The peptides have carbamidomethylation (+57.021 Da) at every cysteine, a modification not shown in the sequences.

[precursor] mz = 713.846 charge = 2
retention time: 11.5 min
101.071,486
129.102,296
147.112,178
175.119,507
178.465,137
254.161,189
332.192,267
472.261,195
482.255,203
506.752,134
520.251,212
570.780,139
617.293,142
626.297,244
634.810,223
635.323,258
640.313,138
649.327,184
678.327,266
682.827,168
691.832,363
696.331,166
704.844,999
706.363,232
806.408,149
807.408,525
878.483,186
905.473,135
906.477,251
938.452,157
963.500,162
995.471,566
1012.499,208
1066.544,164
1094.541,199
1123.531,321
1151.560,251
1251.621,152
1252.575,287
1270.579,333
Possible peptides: {"ASQQGMTAYGTRR": "strong"}
Formula: C57H95N21O20S
Calculated mass: 1425.6783 Da
Share of listed intensity explained: 55%
Bond coverage: 5 of 12
Protein's organism: Homo sapiens
Measured neutral mass: 1425.677 Da
Cleavage: one end was not made by the enzyme
Order taken from the database: G5-R12
Ion assignments: {"y1": 175.119, "y9": 1012.499, "y9++": 506.752, "y10++": 570.780, "y11++": 634.810, "y12++": 678.327, "b12": 1252.575, "y4-NH3": 472.261, "y5-NH3": 635.323, "y6-NH3": 706.363, "y7-NH3": 807.408, "y8-NH3": 938.452, "y9-NH3": 995.471, "y10-NH3": 1123.531, "y11-NH3++": 626.297, "precursor-H2O++": 704.844, "imm. Q": 101.071}

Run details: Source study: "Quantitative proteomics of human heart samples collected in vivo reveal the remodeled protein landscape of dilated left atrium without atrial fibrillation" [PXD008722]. The sample is from Homo sapiens. Experimental condition: material: right atrium biopsy; clinical group: mitral valve regurgitation; fraction: 3. The protease used was trypsin. Mass spectrometer Q Exactive, fragmentation HCD.